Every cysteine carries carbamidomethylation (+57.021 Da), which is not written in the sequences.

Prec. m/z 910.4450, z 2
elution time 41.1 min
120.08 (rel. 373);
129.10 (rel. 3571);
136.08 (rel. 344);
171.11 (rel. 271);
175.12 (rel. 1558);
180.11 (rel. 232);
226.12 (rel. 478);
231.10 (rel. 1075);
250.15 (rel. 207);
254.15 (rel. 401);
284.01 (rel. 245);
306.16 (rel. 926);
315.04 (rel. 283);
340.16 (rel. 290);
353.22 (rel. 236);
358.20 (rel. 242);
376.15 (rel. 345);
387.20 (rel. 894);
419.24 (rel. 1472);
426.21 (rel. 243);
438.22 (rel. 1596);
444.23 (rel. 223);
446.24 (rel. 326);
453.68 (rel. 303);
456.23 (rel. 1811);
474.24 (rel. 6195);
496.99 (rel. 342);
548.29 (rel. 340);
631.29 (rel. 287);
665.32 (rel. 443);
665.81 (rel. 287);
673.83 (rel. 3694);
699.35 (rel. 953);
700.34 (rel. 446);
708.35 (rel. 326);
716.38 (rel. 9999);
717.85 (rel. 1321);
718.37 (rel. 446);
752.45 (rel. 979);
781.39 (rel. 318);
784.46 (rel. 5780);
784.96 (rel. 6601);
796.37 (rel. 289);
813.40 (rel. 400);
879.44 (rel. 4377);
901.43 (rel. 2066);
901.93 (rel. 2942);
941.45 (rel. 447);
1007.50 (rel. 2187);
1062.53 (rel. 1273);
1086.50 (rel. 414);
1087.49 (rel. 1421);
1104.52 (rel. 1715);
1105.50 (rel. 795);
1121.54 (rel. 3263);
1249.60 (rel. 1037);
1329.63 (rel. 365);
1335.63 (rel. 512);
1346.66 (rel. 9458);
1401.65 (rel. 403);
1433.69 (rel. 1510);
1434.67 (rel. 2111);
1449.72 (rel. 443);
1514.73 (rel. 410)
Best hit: MVRSPQNQYPAELMR
Confidence in the match: strong, 90%
Modified residues: none
Molecular formula: C77H126N24O23S2
Monoisotopic mass: 1818.8869 Da
Precursor mass error: -6.3 ppm
Share of listed intensity explained: 56%
Bond coverage: 11 of 14
Order not fixed by the main ion series: M1-R3, P10-A11
Peaks accounted for:
imm Y 136.08
y1 175.12
internal-PQ 226.12
y2 306.16
internal-PQN 340.16
y3 419.24
y4 548.29
internal-PQNQY 631.29
y11-NH3++ 665.32
y11++ 673.83
b6 699.35
y6 716.38
b7-NH3 796.37
b7 813.40
y7 879.44
precursor-H2O++ 901.43
precursor-NH3++ 901.93
y8 1007.50
b9-NH3 1087.49
b9 1104.52
y9 1121.54
y10 1249.60
y11-NH3 1329.63
y11 1346.66
b12 1401.65
y12 1433.69
b13 1514.73

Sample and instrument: Origin (species): Homo sapiens. For these spectra the fragmentation method was HCD.